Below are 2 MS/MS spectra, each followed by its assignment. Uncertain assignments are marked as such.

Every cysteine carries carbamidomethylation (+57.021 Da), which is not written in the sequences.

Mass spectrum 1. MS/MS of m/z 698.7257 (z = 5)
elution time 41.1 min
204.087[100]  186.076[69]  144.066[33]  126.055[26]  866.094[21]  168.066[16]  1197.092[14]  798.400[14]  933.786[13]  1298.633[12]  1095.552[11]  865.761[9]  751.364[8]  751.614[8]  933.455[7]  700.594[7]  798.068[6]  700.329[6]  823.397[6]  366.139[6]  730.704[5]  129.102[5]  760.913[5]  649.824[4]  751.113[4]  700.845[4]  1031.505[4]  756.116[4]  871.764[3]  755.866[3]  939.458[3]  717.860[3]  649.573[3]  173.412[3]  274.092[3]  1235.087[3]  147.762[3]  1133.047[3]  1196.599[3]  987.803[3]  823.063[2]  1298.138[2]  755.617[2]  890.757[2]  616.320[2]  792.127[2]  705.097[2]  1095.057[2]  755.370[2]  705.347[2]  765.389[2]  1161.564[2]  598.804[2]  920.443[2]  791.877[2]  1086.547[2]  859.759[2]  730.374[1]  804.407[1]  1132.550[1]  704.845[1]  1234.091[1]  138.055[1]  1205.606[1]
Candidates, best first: unknown

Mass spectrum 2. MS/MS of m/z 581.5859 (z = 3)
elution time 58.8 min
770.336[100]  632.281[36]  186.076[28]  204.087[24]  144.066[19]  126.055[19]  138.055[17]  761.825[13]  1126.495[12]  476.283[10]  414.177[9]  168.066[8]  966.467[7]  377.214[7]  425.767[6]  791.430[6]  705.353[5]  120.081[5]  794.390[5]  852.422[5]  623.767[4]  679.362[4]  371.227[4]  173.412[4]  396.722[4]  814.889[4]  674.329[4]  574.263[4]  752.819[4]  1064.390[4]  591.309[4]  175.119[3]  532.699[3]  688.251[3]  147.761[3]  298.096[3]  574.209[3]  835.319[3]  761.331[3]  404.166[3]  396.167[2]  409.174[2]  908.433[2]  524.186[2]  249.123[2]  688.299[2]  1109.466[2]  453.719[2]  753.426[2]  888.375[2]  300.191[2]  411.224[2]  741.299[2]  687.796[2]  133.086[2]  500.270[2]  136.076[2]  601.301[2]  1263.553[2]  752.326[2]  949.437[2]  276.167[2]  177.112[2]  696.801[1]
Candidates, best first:
1) FEHCNFNDVTTR with O-linked sugar of composition HexNAc1 (+203.079 Da) (unlocalised)	90%
Matched peaks:
770.336[100][Y0++]  632.281[36][y(10)++]  186.076[28][oxonium HexNAc-H2O]  204.087[24][oxonium HexNAc]  144.066[19][oxonium HexNAc fragment]  126.055[19][unassigned]  138.055[17][oxonium HexNAc fragment]  761.825[13][unassigned]  1126.495[12][y(9)]  476.283[10][y(4)]  414.177[9][b(3)]  168.066[8][oxonium HexNAc-2H2O]  966.467[7][y(8)]  377.214[7][y(3)]  425.767[6][unassigned]  791.430[6][unassigned]  705.353[5][y(6)]  120.081[5][F immonium]  794.390[5][unassigned]  852.422[5][y(7)]  623.767[4][y(10)-NH3++]  679.362[4][unassigned]  371.227[4][unassigned]  173.412[4][unassigned]  396.722[4][unassigned]  814.889[4][unassigned]  674.329[4][unassigned]  574.263[4][unassigned]  752.819[4][unassigned]  1064.390[4][b(8)]  591.309[4][y(5)]  175.119[3][y(1)]  532.699[3][b(8)++]  688.251[3][b(5)]  147.761[3][unassigned]  298.096[3][int. HC]  574.209[3][b(4)]  835.319[3][b(6)]  761.331[3][unassigned]  404.166[3][unassigned]  396.167[2][b(3)-H2O]  409.174[2][unassigned]  908.433[2][unassigned]  524.186[2][b(8)-NH3++]  249.123[2][a(2)]  688.299[2][y(11)-H2O++ iso1]  1109.466[2][y(9)-NH3]  453.719[2][unassigned]  753.426[2][unassigned]  888.375[2][unassigned]  300.191[2][unassigned]  411.224[2][unassigned]  741.299[2][unassigned]  687.796[2][y(11)-H2O++]  133.086[2][unassigned]  500.270[2][unassigned]  136.076[2][unassigned]  601.301[2][unassigned]  1263.553[2][y(10)]  752.326[2][unassigned]  949.437[2][y(8)-NH3]  276.167[2][y(2)]  177.112[2][unassigned]  696.801[1][y(11)++]

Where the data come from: Sample source (organism): Homo sapiens. The study probes the ovarian cancer O-glycoproteome for Tn-carrying glycopeptides that bind the dendritic cell lectin MGL, using lectin weak affinity chromatography with MGL or VVA on glycoengineered ovarian cancer cells (COSMC knockout SimpleCells) and tumor tissues. These runs are VVA-enriched glycopeptides from total cell lysate or secretome of two ovarian cancer cell lines. Experimental condition: strain: SKOV-3; material: total cell lysate; genotype: COSMC knockout (SimpleCell); medium: McCoy's 5a with 10% fetal calf serum; health: ovarian cancer; extract: VVA lectin weak affinity chromatography Tn-glycopeptide enrichment. The peptides come from proteins digested with trypsin. Acquired on Orbitrap Fusion with HCD.